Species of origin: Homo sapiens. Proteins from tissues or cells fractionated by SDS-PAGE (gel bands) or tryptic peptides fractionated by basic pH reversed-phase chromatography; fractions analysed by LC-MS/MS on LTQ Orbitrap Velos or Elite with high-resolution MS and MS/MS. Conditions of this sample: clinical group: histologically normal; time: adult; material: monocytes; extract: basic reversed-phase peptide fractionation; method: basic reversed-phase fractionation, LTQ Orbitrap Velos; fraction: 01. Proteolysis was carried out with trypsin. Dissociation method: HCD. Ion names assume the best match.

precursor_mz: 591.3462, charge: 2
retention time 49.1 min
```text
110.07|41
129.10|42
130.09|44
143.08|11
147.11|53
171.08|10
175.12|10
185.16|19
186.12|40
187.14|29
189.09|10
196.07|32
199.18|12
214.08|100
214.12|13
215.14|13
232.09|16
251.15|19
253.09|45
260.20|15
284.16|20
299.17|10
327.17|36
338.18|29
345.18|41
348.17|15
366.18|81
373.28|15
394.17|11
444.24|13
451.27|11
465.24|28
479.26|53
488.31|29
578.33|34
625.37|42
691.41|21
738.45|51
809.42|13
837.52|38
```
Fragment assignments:
- 110.07: immonium H
- 129.10: y1-H2O
- 130.09: y1-NH3
- 147.11: y1
- 187.14: internal TL-CO
- 214.08: b2-H2O
- 215.14: internal TL
- 232.09: b2
- 251.15: internal LH
- 253.09: internal HD
- 260.20: y2
- 327.17: b3-H2O
- 345.18: b3
- 366.18: internal LHD
- 373.28: y3
- 444.24: b4
- 465.24: internal VLHD
- 479.26: internal LHDL
- 488.31: y4
- 625.37: y5
- 738.45: y6
- 809.42: b7
- 837.52: y7
Possible sequences:
  (+43.01)-STLVLHDLLK (99%)
Elemental formula: C53H92N14O16; Error: -3.2 ppm; Residues whose order the peaks leave open: S1-T2